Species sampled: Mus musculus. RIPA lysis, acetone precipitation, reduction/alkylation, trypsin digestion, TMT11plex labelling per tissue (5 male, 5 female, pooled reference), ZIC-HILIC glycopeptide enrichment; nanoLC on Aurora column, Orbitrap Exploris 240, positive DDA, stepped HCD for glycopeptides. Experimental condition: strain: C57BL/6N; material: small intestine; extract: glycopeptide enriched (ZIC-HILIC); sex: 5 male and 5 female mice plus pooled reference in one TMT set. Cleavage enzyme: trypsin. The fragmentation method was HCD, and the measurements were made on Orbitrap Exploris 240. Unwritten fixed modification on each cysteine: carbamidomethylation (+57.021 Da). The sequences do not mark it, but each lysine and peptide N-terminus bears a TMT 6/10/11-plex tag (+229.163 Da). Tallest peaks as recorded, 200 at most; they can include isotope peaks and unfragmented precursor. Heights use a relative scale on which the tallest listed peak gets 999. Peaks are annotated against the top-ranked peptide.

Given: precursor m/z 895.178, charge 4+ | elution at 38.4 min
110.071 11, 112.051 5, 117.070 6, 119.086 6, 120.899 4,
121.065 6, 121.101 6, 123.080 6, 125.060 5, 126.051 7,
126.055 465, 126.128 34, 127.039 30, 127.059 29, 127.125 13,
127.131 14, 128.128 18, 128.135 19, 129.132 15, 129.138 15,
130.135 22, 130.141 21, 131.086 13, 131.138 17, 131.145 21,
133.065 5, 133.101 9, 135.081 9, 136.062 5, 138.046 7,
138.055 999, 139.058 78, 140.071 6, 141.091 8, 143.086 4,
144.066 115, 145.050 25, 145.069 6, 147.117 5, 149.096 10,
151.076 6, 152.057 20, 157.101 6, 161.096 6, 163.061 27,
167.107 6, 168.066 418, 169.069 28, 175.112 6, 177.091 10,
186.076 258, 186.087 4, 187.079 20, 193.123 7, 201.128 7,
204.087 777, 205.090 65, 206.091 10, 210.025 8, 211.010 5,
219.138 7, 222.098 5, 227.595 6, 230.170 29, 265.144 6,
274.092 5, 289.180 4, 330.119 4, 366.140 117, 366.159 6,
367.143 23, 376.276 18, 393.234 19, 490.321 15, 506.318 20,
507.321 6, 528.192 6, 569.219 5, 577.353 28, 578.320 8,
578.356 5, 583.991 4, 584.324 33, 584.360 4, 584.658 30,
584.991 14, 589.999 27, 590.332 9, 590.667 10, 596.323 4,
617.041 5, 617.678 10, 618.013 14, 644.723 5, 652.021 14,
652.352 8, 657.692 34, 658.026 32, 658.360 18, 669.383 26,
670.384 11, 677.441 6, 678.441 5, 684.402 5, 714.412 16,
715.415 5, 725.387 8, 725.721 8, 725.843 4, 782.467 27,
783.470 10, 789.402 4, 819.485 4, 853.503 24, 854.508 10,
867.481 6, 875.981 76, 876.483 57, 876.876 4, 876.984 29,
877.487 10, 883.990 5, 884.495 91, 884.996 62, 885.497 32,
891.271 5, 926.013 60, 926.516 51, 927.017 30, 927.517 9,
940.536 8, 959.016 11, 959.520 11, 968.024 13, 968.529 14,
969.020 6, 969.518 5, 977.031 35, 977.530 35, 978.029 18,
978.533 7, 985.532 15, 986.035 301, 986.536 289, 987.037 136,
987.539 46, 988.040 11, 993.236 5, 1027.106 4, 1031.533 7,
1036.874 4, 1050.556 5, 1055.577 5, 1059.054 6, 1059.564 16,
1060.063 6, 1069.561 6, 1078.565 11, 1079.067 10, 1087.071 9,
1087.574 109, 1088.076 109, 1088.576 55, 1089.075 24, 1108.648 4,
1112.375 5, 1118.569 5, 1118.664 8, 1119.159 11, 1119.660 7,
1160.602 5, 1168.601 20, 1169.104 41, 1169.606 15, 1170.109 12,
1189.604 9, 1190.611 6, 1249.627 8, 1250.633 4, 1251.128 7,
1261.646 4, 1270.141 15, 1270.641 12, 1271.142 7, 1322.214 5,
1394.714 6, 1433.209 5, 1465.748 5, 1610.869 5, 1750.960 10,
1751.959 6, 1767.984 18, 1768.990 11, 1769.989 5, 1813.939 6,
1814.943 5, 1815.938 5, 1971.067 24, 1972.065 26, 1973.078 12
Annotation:
- HexNAc fragment, 138.06
- HexNAc, 204.09
- HexNAc-2H2O, 168.07
- Y1++, 986.04
- Y1++ iso1, 986.54
- HexNAc-H2O, 186.08
- Y1++ iso2, 987.04
- HexHexNAc, 366.14
- HexNAc fragment, 144.07
- Y2++ iso1, 1088.08
- Y2++, 1087.57
- Y0++, 884.50
- HexNAc fragment iso1, 139.06
- HexNAc iso1, 205.09
- Y0++ iso1, 885.00
- Y2++ iso2, 1088.58
- Y1++ iso3, 987.54
- Y3++ iso1, 1169.10
- reporter ion, 126.13
- Y1+++, 657.69
- Y1+++ iso1, 658.03
- Y0++ iso2, 885.50
- tag ion, 230.17
- HexNAc-2H2O iso1, 169.07
- y3+, 577.35
- b4+, 782.47
- Y0+++, 590.00
- b3+, 669.38
- Y1+ iso1, 1972.07
- Y2++ iso3, 1089.08
- b5+, 853.50
- Y1+, 1971.07
- HexHexNAc iso1, 367.14
- reporter ion, 130.14
- reporter ion, 130.14
- reporter ion, 131.15
- b2+, 506.32
- Y3++, 1168.60
- HexNAc-H2O iso1, 187.08
- reporter ion, 128.14
- b1+, 393.23
- reporter ion, 128.13
- y1+, 376.28
- Y1+++ iso2, 658.36
- Y0+, 1767.98
- reporter ion, 131.14
- y4+, 714.41
- y2+, 490.32
- reporter ion, 129.14
- Y3++ iso2, 1169.61
- reporter ion, 129.13
- reporter ion, 127.13
- reporter ion, 127.13
- Y3++ iso3, 1170.11
- Y1+ iso2, 1973.08
- imm. H, 110.07
- Y0+ iso1, 1768.99
- b3+ iso1, 670.38
- b5+ iso1, 854.51
- Y0+++ iso2, 590.67
- b4+ iso1, 783.47
- HexNAc iso2, 206.09
- Y0+++ iso1, 590.33
- HexNAc fragment iso1, 145.07
- b2+ iso1, 507.32
- y4+ iso1, 715.42
- y3+ iso1, 578.36
- Y0+ iso2, 1769.99
Peptide call: YLYLASNHSNK plus an N-glycan near 1810 Da; its composition is open - high
Neutral mass: 3576.683 Da